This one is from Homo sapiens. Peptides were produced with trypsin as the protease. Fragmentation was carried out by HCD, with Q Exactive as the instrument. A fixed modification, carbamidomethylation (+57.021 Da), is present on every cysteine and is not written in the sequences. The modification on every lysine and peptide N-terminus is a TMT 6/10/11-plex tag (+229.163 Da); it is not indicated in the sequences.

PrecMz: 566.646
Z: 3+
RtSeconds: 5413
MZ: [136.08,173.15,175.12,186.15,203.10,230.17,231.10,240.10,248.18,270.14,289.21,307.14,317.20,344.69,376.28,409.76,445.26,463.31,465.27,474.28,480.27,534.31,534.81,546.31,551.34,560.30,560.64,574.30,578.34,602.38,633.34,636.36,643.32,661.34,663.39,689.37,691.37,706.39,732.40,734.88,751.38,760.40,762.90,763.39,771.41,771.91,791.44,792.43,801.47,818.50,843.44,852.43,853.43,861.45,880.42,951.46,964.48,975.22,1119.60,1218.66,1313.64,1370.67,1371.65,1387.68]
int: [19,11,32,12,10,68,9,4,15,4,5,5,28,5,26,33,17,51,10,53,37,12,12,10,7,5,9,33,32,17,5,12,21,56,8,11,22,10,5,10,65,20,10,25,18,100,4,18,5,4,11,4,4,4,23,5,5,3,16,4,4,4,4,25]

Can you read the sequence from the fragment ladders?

The precursor sits at m/z 566.646 with charge 3+, so the neutral mass is 1696.916 Da.

y series, reading in from the C-terminus, initial value water plus a proton (19.018):
y1 175.12: +156.10 = R
y(n) 818.50: +643.38 = an unread stretch
y(n) 1119.60: +301.10 = a gap, perhaps D + W
y(n) 1218.66: +99.06 = V
Subtract the last y ion from the whole peptide (MH+): 479.26 = a gap, perhaps S + Y, after taking off the terminal +229.16

The b series is read from the N-terminus and starts from a proton (1.007):
b1 317.20: +316.19 = S with the terminal +229.16
b2 480.27: +163.07 = Y
b(n) 636.36: +156.09 = a gap, perhaps R, or G + V
b(n) 751.38: +115.02 = D
b(n) 880.42: +129.04 = E
b(n) 951.46: +71.04 = A

Across the two ladders, b 636.36 to the complement of y 1119.60: 57.03 = G
Across the two ladders, b 951.46 to the complement of y 175.12: 572.35 = an unread stretch

These steps get as far as SYVGDEA{572.35}R, leaving the gaps open.

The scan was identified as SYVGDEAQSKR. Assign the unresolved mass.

572.35: QSK(+229.16), 572.349 by calculation
Total: 1696.915 Da calculated, 1696.916 Da from the precursor.

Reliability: confident
Annotated peaks: 136.08 = imm(Y), 175.12 = y1+, 230.17 = intact tag, 289.21 = a1+, 317.20 = b1+, 409.76 = y5++, 465.27 = y6-H2O++, 474.28 = y6++, 480.27 = b2+, 551.34 = a3+, 560.30 = y8++, 560.64 = precursor-H2O+++, 602.38 = y3-NH3+, 636.36 = b4+, 691.37 = y10++, 751.38 = b5+, 801.47 = y5-NH3+, 818.50 = y5+, 852.43 = a6+, 880.42 = b6+, 951.46 = b7+, 1119.60 = y8+, 1218.66 = y9+